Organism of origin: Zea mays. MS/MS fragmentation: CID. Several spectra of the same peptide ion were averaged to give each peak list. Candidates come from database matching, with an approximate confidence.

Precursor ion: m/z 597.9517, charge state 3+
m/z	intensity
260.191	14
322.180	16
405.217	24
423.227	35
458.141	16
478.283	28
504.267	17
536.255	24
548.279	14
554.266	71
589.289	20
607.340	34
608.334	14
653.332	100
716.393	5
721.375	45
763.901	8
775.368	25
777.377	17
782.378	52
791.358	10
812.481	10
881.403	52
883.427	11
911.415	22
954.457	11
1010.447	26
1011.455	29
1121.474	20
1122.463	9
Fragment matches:
- 260.191: y2
- 607.340: y5
- 721.375: y6
- 881.403: y7
- 1010.447: y8
- 322.180: b3
- 423.227: b4
- 554.266: b5
- 653.332: b6
- 782.378: b7
- 911.415: b8
- 1121.474: y9-H2O
- 1122.463: y9-NH3
- 405.217: b4-H2O
- 536.255: b5-H2O
- 883.427: a8
- 608.334: y5 isotope
- 1011.455: y8 isotope
Rank 1: HLATMVEEC[Carbamidomethyl]NEAFLK
Confidence in the match: near certain
Could also be: none
Mods: carbamidomethylation on C9 | Backbone bonds with an ion: 9 of 14 | Order taken from the database: H1-A3, E11-F13, L14-K15